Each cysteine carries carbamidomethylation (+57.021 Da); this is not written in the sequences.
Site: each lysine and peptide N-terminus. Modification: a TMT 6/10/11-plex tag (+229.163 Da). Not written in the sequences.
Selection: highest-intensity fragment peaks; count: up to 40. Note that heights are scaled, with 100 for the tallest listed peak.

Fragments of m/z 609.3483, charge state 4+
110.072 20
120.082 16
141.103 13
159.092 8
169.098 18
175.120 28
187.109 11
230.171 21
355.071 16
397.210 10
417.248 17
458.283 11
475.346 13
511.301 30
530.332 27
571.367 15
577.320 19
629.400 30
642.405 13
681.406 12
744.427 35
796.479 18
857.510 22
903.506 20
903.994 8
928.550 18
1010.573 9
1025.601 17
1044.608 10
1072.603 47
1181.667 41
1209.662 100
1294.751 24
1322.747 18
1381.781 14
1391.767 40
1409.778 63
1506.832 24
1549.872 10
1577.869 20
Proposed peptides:
1) FAEIRPEHISPALDVLLER: almost certain
Elemental formula: C108[13C]4H181N28[15N]O31
Explained intensity: 80%
Backbone bonds with an ion: 12 of 18
Species: Cupriavidus necator
Neutral mass: 2433.364 Da
Fragment annotation: 1209.66 is b8 | 1409.78 is b10 | 1072.60 is b7 | 1181.67 is a8 | 1391.77 is b10-H2O | 744.43 is y6 | 629.40 is y5 | 175.12 is y1 | 530.33 is y4 | 1506.83 is b11 | 1294.75 is a9 | 857.51 is y7 | 230.17 is intact tag | 110.07 is immonium H | 1577.87 is b12 | 577.32 is b3 | 169.10 is internal PA | 928.55 is y8 | 1322.75 is b9 | 1025.60 is y9 | 417.25 is y3 | 120.08 is immonium F | 1381.78 is a10 | 141.10 is internal PA-CO | 397.21 is internal PALD | 1549.87 is a12 | 1044.61 is a7

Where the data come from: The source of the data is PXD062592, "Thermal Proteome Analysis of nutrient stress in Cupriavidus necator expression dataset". In terms of species, the sample is from Cupriavidus necator H16. Sample conditions: strain: H16; material: cells. Cleaved with trypsin. Instrument for these spectra: Q Exactive. Charge deconvolution was applied to those fragments whose charge was readable.